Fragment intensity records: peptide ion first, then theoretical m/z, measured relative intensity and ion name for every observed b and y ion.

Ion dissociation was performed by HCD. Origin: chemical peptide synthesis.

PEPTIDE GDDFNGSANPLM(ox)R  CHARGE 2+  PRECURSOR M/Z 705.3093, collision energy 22
173.0557 ... 2 b2, 175.1190 ... 15 y1, 288.0826 ... 23 b3, 322.1544 ... 13 y2, 435.1510 ... 15 b4,
488.2375 ... 4 y9^2, 532.2912 ... 100 y4, 549.1940 ... 17 b5, 561.7717 ... 16 y10^2, 606.2155 ... 7 b6,
619.2852 ... 5 y11^2, 646.3341 ... 50 y5, 693.2474 ... 8 b7, 717.3712 ... 44 y6, 764.2845 ... 9 b8,
804.4033 ... 33 y7, 861.4247 ... 71 y8, 878.3275 ... 22 b9, 975.4677 ... 51 y9, 1088.4644 ... 5 b11,
1122.5360 ... 3 y10, 1235.4998 ... 5 b12

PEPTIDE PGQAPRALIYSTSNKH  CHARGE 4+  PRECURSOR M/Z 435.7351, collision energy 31
155.0815 ... 8 b2, 156.0768 ... 80 y1, 243.1270 ... 3 y4^2, 283.1401 ... 15 b3, 284.1717 ... 9 y2,
293.6508 ... 12 y5^2, 304.1692 ... 2 b6^2, 337.1668 ... 11 y6^2, 339.6877 ... 12 b7^2, 354.1772 ... 6 b4,
396.2298 ... 100 b8^2, 398.2146 ... 11 y3, 418.6985 ... 8 y7^2, 452.7718 ... 78 b9^2, 475.2405 ... 2 y8^2,
485.2467 ... 32 y4, 529.2864 ... 2 y14^3, 534.3035 ... 11 b10^2, 548.2935 ... 5 y15^3, 577.8195 ... 2 b11^2,
586.2944 ... 23 y5, 673.3264 ... 26 y6, 678.3682 ... 3 b7, 693.8781 ... 3 y12^2, 729.3966 ... 5 y13^2,
791.4523 ... 37 b8, 836.3897 ... 6 y7, 904.5363 ... 20 b9

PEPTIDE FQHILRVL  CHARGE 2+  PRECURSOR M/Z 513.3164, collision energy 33
132.1019 ... 3 y1, 231.1703 ... 2 y2, 276.1343 ... 16 b2, 375.7529 ... 98 y6^2, 387.2714 ... 16 y3,
398.2348 ... 15 b6^2, 413.1932 ... 27 b3, 439.7822 ... 3 y7^2, 447.7690 ... 3 b7^2, 500.3555 ... 62 y4,
526.2772 ... 4 b4, 613.4396 ... 71 y5, 639.3613 ... 1 b5, 750.4985 ... 100 y6, 795.4624 ... 1 b6,
878.5571 ... 4 y7

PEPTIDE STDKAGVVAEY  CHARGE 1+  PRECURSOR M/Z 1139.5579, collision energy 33
189.0870 ... 8 b2, 304.1139 ... 13 b3, 432.2089 ... 28 b4, 503.2460 ... 91 b5, 560.2675 ... 58 b6,
659.3359 ... 100 b7, 758.4043 ... 70 b8, 829.4414 ... 31 b9, 836.4512 ... 10 y8, 958.4840 ... 43 b10

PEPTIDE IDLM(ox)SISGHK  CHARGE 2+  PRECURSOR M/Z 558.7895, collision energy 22
147.1128 ... 11 y1, 229.1183 ... 21 b2, 341.1932 ... 5 y3, 342.2024 ... 11 b3, 428.2252 ... 18 y4,
444.7340 ... 100 y8^2, 489.2378 ... 13 b4, 502.2475 ... 38 y9^2, 541.3093 ... 63 y5, 576.2698 ... 2 b5,
628.3413 ... 29 y6, 689.3538 ... 3 b6, 775.3767 ... 23 y7, 776.3859 ... 6 b7, 888.4608 ... 22 y8,
970.4662 ... 7 b9, 1003.4877 ... 10 y9

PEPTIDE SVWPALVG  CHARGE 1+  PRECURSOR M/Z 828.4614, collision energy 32
175.1077 ... 5 y2, 187.1077 ... 13 b2, 288.1918 ... 20 y3, 373.1870 ... 28 b3, 456.2816 ... 100 y5,
470.2398 ... 29 b4, 541.2769 ... 15 b5, 642.3610 ... 33 y6, 654.3610 ... 25 b6, 753.4294 ... 9 b7